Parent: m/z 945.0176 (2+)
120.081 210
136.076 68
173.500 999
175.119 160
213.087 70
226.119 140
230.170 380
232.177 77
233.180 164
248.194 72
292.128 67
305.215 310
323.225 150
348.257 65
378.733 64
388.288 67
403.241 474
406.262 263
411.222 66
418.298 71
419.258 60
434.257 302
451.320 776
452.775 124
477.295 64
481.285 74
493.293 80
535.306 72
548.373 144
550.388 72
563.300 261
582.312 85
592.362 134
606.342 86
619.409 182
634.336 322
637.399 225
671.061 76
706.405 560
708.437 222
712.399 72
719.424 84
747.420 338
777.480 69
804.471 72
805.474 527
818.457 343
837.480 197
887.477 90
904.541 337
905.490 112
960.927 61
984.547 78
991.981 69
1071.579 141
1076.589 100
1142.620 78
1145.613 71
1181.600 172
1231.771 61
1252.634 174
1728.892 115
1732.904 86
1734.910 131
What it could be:
1. (tmtpro)-EEALASFEAWK(tmtpro) (99%)
Modified residues: a TMTpro tag on the N-terminus and a TMTpro tag on K11 | Formula: C75[13C]14H135N15[15N]4O25 | Explained intensity: 42% | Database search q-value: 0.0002 | Neutral mass: 1888.021 Da | Residues the ladder does not order: none
Fragment assignments: y1 (451.320), y2 (637.399), y3 (708.437), y4 (837.480), y5 (984.547), y6 (1071.579), y7 (1142.620), b1 (434.257), b2 (563.300), b3 (634.336), b4 (747.420), b5 (818.457), b6 (905.490), b8 (1181.600), b9 (1252.634), b6-H2O (887.477), a1 (406.262), a2 (535.306), a3 (606.342), a4 (719.424), immonium F (120.081), cleaved tag (305.215)

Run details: Sample origin: Rattus norvegicus. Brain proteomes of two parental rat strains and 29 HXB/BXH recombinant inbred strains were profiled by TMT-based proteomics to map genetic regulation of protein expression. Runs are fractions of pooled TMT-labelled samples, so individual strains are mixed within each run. Sample conditions: material: whole brain. Enzyme used for proteolysis: trypsin. Instrument: Orbitrap Fusion; fragmentation: HCD.